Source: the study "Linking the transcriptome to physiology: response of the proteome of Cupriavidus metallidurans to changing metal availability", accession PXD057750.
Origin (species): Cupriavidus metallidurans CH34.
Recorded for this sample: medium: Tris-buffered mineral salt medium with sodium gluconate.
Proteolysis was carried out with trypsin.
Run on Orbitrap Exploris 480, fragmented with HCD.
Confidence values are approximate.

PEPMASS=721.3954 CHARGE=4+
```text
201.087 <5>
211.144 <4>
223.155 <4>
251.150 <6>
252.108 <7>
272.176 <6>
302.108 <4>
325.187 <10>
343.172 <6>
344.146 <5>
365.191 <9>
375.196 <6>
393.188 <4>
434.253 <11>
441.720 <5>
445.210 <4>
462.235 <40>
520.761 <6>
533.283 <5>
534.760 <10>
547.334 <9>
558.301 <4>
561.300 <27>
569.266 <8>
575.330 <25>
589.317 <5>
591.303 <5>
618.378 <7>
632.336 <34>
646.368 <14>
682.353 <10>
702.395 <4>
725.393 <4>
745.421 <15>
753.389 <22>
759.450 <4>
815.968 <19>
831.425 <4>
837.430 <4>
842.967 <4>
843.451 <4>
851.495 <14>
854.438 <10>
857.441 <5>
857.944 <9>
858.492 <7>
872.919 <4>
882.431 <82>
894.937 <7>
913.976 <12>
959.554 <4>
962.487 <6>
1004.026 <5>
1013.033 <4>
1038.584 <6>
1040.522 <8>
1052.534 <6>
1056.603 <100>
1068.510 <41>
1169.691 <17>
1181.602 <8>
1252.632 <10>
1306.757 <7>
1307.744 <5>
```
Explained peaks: internal AE (201.09) | internal PL (211.14) | internal HL-CO (223.16) | internal HL (251.15) | internal NH (252.11) | internal PLN (325.19) | b3 (343.17) | internal LNH (365.19) | y3 (375.20) | b8^2 (441.72) | y4 (462.24) | b9^2 (534.76) | y5 (561.30) | b5 (569.27) | internal PLNHL (575.33) | b10^2 (591.30) | y6 (632.34) | b6 (682.35) | a7 (725.39) | y7 (745.42) | b7 (753.39) | y15^2 (815.97) | y16-NH3^2 (842.97) | y16^2 (851.50) | a8 (854.44) | b15^2 (857.44) | b15^2 M+1 (857.94) | b8 (882.43) | b16^2 (913.98) | y9 (959.55) | b18-H2O^2 (1004.03) | b18^2 (1013.03) | a9 (1040.52) | y10 (1056.60) | b9 (1068.51) | y11 (1169.69) | b10 (1181.60) | b11 (1252.63) | y12 (1306.76)
Top candidate: ADRPELAEWLAPLNHLPTLLAVSAER
Confidence: 0.99
Mods: none
Formula: C130H208N36O38
Theoretical neutral mass: 2881.5450 Da
Error: +2.6 ppm
Cleavages seen: 18 of 25
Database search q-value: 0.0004
Species: Cupriavidus metallidurans
Neutral mass: 2881.552 Da
Order not shown by the fragments: A1-R3, P4-E5, P12-N14, A24-R26